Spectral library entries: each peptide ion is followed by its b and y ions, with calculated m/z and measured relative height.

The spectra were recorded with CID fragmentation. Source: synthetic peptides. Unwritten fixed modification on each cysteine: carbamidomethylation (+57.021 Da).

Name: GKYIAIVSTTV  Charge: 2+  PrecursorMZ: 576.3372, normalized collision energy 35
-----
- 219.134 (10) <y2>
- 320.182 (3) <y3>
- 349.187 (3) <b3>
- 407.214 (29) <y4>
- 462.271 (17) <b4>
- 467.274 (3) <b9++>
- 506.282 (62) <y5>
- 517.798 (7) <b10++>
- 533.308 (14) <b5>
- 547.826 (11) <y10++>
- 619.366 (12) <y6>
- 646.392 (92) <b6>
- 690.403 (14) <y7>
- 745.461 (100) <b7>
- 803.487 (5) <y8>
- 832.493 (4) <b8>
- 933.540 (7) <b9>
- 966.551 (2) <y9>
- 1034.588 (4) <b10>
-----

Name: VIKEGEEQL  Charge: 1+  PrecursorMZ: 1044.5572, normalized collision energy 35
-----
- 341.255 (2) <b3>
- 470.297 (17) <b4>
- 527.319 (5) <b5>
- 575.267 (3) <y5>
- 656.361 (24) <b6>
- 704.310 (15) <y6>
- 785.404 (38) <b7>
- 832.405 (100) <y7>
- 913.463 (61) <b8>
- 945.489 (6) <y8>
-----

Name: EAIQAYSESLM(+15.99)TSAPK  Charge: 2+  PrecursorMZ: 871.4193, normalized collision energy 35
-----
- 244.166 (3) <y2>
- 314.171 (3) <b3>
- 315.203 (14) <y3>
- 402.235 (7) <y4>
- 442.230 (5) <b4>
- 503.282 (21) <y5>
- 513.267 (14) <b5>
- 533.758 (1) <y10++>
- 615.290 (3) <y11++>
- 650.318 (26) <y6>
- 676.330 (19) <b6>
- 714.837 (24) <y13++>
- 763.402 (30) <y7>
- 771.379 (20) <y14++>
- 806.898 (13) <y15++>
- 850.434 (58) <y8>
- 892.405 (9) <b8>
- 979.477 (37) <y9>
- 1066.509 (100) <y10>
- 1092.521 (5) <b10>
- 1229.572 (65) <y11>
- 1239.556 (14) <b11>
- 1300.609 (40) <y12>
- 1340.604 (6) <b12>
- 1427.636 (12) <b13>
- 1428.667 (18) <y13>
- 1498.673 (19) <b14>
- 1595.726 (1) <b15>
-----

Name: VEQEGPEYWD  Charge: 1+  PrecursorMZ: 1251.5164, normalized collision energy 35
-----
- 612.230 (1) <y4>
- 709.283 (23) <y5>
- 766.304 (28) <y6>
- 769.336 (15) <b7>
- 895.347 (17) <y7>
- 932.400 (57) <b8>
- 1023.405 (26) <y8>
- 1118.479 (100) <b9>
- 1152.448 (3) <y9>
-----

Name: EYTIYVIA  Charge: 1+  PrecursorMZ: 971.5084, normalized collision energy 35
-----
- 465.271 (3) <y4>
- 507.245 (2) <b4>
- 578.355 (2) <y5>
- 670.308 (12) <b5>
- 679.403 (2) <y6>
- 769.377 (80) <b6>
- 882.461 (100) <b7>
-----

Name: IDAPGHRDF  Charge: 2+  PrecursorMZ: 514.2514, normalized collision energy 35
-----
- 166.086 (4) <y1>
- 229.118 (11) <b2>
- 287.640 (2) <y4++>
- 300.155 (6) <b3>
- 316.151 (3) <y5++>
- 364.677 (34) <y6++>
- 374.198 (2) <b7++>
- 397.208 (2) <b4>
- 400.196 (100) <y7++>
- 431.712 (15) <b8++>
- 437.214 (7) <y3>
- 454.230 (2) <b5>
- 457.709 (10) <y8++>
- 574.273 (4) <y4>
- 591.289 (4) <b6>
- 631.295 (12) <y5>
- 728.347 (31) <y6>
- 747.390 (1) <b7>
- 799.385 (6) <y7>
- 862.417 (2) <b8>
- 914.411 (2) <y8>
-----

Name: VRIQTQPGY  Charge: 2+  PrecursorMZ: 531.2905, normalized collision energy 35
-----
- 182.081 (1) <y1>
- 239.103 (2) <y2>
- 256.177 (3) <b2>
- 336.155 (77) <y3>
- 412.243 (1) <b7++>
- 440.754 (5) <b8++>
- 464.214 (3) <y4>
- 497.319 (5) <b4>
- 565.262 (2) <y5>
- 598.367 (4) <b5>
- 726.426 (100) <b6>
- 806.404 (5) <y7>
- 880.500 (4) <b8>
-----

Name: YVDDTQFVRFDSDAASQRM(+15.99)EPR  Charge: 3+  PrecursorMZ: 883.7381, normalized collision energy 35
-----
- 272.172 (29) <y2>
- 531.261 (44) <y9++>
- 632.291 (24) <y11++>
- 737.336 (6) <b12++>
- 869.368 (3) <b7>
- 1051.482 (6) <b18++>
- 1124.537 (3) <b9>
- 1176.543 (9) <y10>
- 1189.521 (100) <b20++>
- 1386.632 (21) <b11>
- 1588.691 (24) <b13>
-----

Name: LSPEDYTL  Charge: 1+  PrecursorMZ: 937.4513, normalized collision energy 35
-----
- 542.246 (4) <b5>
- 640.282 (2) <y5>
- 705.309 (34) <b6>
- 737.335 (100) <y6>
- 806.357 (27) <b7>
- 824.367 (4) <y7>
-----